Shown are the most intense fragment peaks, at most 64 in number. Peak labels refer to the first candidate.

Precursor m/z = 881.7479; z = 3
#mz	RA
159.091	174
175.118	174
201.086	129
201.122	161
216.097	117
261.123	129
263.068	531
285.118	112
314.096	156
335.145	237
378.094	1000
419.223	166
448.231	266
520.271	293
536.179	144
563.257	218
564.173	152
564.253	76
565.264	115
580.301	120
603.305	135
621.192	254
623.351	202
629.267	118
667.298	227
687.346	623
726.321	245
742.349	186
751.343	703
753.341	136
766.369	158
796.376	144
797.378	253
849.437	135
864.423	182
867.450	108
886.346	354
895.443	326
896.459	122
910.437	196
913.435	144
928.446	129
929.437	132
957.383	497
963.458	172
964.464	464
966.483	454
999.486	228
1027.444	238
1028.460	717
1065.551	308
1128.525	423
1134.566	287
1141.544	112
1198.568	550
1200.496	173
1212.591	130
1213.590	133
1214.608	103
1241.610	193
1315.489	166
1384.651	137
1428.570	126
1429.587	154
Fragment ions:
- y7+, 751.34
- y9+ +FE, 1027.44
- b5+, 629.27
- b6+ +L, 742.35
- b8+ +SV, 928.45
- b9+ +A, 999.49
- b10+ +E, 1128.53
- b11+ +I, 1241.61
- y2-NH3+, 201.12
- y7-CH4SO+, 687.35
- y9-CH4SO+, 963.46
- b8-H2O+, 910.44
- y9-CH4SO+ isotope, 964.46
Suggested sequence: AYHEQLSVAEITNASFEPASMM[Oxidation]AK at M+2
Match probability: 0.35
Close rivals: AYHEQLSVAEITNASFEPASM[Oxidation]MAK at M+2 (0.30); AYHEQLSVAEITNSAFEPSSMMAK at M+2 (0.20)
Measured neutral mass: 2642.222 Da (M+2 peak)

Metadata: Proteolytic enzyme: trypsin. The measurements were made on Q Exactive.